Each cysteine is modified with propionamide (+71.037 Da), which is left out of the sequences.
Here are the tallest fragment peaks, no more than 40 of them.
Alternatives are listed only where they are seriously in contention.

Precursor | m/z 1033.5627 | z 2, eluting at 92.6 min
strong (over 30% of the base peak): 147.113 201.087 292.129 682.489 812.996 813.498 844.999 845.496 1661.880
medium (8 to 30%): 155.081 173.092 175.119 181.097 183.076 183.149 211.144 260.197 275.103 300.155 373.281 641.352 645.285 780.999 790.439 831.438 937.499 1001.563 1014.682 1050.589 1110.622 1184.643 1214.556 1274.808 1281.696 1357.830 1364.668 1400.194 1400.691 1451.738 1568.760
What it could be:
1) FDDPGLM(ox)LM(ox)GFKPLVLLK (prob. 0.90)
Chemical formula: C97H156N20O25S2; Taxon: Homo sapiens; Observed mass: 2065.111 Da; Residues the ladder does not order: F1-D3, P4-L6, L8-M9, G10-K12, P13-V15
Fragment matches: y15-CH4SO++ 13C at 813.498; y15-CH4SO++ at 812.996; y15++ 13C at 845.496; y6 at 682.489; y15++ at 844.999; y1 at 147.113; y3 at 373.281; y2 at 260.197; y9 at 1014.682; b6 at 645.285; precursor-CH4SO++ at 1001.563; y11 at 1274.808; y12-CH4SO at 1357.830

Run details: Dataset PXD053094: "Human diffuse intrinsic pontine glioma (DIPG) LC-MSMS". Sample: Homo sapiens. The sample: material: anti-Flag immunoprecipitate from whole-cell lysate; extract: Flag affinity pull-down, SDS-PAGE gel bands. Peptides were produced with trypsin as the protease. Instrument: Q Exactive HF (fragmentation by HCD).